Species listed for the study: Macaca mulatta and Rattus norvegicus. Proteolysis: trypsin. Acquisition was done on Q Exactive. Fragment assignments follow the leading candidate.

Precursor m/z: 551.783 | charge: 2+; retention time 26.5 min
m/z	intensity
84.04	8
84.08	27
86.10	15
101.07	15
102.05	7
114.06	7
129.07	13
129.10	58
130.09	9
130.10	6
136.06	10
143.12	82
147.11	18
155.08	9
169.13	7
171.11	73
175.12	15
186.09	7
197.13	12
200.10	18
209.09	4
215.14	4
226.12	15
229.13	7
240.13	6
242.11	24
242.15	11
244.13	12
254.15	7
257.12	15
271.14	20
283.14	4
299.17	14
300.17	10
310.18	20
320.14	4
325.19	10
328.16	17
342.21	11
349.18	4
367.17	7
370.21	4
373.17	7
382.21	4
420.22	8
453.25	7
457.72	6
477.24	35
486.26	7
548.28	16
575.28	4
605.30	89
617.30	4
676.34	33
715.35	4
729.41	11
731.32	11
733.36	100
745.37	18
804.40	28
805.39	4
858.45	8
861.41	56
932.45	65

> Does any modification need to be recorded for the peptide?
No modifications to list.

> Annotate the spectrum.
175.12 [y1] | 349.18 [y3] | 420.22 [y4] | 477.24 [y5] | 548.28 [y6] | 605.30 [y7] | 676.34 [y8] | 733.36 [y9] | 804.40 [y10] | 861.41 [y11] | 932.45 [y12] | 171.11 [b2] | 242.15 [b3] | 299.17 [b4] | 370.21 [b5] | 715.35 [y9-H2O] | 457.72 [y12-H2O^2] | 143.12 [a2] | 342.21 [a5] | 101.07 [int AG-CO] | 129.07 [int AG] | 186.09 [int GAG] | 200.10 [int AGA] | 257.12 [int AGAG]

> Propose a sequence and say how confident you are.
1. AVAGAGAGAGASSR (99%)

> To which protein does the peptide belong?
Proline rich 36 (PRR36, F7AVI8, Macaca mulatta), residues 1204 to 1217.